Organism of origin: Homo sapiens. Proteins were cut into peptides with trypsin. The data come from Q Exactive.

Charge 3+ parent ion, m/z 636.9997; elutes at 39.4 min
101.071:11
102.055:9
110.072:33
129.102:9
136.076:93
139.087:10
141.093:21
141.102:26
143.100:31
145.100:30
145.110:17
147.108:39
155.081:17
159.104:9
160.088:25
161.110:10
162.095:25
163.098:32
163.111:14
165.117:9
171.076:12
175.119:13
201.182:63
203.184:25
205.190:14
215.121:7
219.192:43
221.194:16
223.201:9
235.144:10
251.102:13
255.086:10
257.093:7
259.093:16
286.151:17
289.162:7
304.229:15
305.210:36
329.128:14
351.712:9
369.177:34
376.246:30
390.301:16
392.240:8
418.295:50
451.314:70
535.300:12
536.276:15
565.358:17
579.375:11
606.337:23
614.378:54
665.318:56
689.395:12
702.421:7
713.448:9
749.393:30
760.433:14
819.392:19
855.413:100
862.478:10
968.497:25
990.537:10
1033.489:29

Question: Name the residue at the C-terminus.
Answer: K, that is, lysine.

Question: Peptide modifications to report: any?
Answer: Reportable modification: yes; an iTRAQ 8-plex tag on the N-terminus, carbamidomethylation on C2 and an iTRAQ 8-plex tag on K11.

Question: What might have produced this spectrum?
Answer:
1) (+304.21)-AC(+57.02)EPGVDYVYK(+304.21): near certain, 99%

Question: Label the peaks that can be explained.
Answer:
136.076,immonium Y
451.314,y1
665.318,b3
614.378,y2
305.210,cleaved tag
369.177,int PGVD
376.246,b1
1033.489,b7
819.392,b5
536.276,b2
713.448,y3
102.055,immonium E